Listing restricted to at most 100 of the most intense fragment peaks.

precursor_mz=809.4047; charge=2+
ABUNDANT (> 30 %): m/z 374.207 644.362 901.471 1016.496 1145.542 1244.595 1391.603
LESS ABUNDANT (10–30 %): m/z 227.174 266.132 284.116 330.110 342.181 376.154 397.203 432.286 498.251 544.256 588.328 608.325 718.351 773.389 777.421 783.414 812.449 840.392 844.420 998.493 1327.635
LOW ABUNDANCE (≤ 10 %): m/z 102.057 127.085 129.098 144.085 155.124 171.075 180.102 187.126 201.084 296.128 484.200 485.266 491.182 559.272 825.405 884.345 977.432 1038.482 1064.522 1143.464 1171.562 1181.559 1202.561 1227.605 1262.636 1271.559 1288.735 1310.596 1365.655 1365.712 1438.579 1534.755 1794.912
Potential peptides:
1. LIM[+15.9949]VEDGAEPDALTK - 99%
Mods: oxidation on M3
Formula: C69H116N16O26S
Precursor mass error: -1.2 ppm
Explained intensity: 50%
Bond coverage: 8 of 14
Observed mass: 1616.795 Da
Annotation: 227.174 -> b2, 374.207 -> b3, 376.154 -> internal M[+15.9949]VE, 432.286 -> y4, 491.182 -> internal M[+15.9949]VED, 644.362 -> y6, 773.389 -> y7, 901.471 -> y9, 998.493 -> y10-H2O, 1016.496 -> y10, 1145.542 -> y11, 1244.595 -> y12, 1327.635 -> y13-CH4SO

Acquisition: In terms of species, the sample is from Cyprinus carpio. The sample: material: skin mucus; treatment: non-exposed control; group: non-exposed control. Digested with trypsin. Measurements were performed with TripleTOF 5600 as the instrument.